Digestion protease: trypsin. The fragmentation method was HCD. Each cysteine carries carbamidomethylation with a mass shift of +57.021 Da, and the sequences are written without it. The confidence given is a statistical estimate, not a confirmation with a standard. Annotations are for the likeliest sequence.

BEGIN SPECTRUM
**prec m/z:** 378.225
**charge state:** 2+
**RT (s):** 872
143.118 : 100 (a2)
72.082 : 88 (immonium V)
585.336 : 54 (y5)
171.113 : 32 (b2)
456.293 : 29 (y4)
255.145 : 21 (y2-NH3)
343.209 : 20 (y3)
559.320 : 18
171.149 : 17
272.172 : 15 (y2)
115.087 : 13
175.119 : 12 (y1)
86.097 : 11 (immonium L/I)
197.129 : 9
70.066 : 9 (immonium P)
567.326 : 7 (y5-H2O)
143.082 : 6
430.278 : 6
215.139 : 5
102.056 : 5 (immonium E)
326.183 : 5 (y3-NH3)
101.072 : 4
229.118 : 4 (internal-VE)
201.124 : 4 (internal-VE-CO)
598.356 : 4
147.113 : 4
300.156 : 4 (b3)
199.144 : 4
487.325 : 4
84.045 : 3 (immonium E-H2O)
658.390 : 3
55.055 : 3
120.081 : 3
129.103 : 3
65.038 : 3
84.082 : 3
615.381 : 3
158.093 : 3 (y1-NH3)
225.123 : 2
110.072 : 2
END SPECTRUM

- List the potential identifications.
  AVEIAPR (prob. 0.99)

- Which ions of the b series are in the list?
  b2 and b3.

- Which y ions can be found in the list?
  y1, y2, y3, y4 and y5.